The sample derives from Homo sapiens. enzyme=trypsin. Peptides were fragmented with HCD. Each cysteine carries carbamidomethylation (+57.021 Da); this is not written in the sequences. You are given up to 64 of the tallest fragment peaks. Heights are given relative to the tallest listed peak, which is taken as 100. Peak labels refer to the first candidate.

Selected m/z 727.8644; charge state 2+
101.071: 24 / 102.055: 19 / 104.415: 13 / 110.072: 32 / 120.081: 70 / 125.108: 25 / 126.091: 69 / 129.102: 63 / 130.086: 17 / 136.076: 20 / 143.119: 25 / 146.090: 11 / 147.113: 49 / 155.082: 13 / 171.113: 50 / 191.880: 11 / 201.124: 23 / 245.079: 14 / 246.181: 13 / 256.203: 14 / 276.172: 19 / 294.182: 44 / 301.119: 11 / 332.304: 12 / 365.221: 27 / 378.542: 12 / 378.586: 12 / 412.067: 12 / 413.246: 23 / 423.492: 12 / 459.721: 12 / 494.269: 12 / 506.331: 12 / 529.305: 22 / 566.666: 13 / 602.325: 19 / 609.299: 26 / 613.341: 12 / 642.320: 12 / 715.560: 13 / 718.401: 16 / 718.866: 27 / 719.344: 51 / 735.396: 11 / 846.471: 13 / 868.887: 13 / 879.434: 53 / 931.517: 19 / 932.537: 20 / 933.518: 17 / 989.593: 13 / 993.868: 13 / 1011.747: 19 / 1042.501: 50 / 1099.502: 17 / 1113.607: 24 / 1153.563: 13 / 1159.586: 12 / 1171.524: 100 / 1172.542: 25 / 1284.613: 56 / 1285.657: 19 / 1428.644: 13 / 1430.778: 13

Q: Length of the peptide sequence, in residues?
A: Peptide length = 12 residues.

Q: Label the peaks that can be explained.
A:
147.113  y(1)
294.182  y(2)
365.221  y(3)
494.269  y(4)
609.299  y(5)
879.434  y(8)
1042.501  y(9)
1171.524  y(10)
1284.613  y(11)
171.113  b(1)
413.246  b(3)
129.102  y(1)-H2O
130.086  y(1)-NH3
276.172  y(2)-H2O
143.119  a(1)
256.203  a(2)
718.866  precursor-H2O 2+
719.344  precursor-NH3 2+
245.079  int(DE)
102.055  E immonium
120.081  F immonium
136.076  Y immonium

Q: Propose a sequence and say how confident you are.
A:
- [Acetyl]-KLEYGNVDEAFK [almost certain, 99%]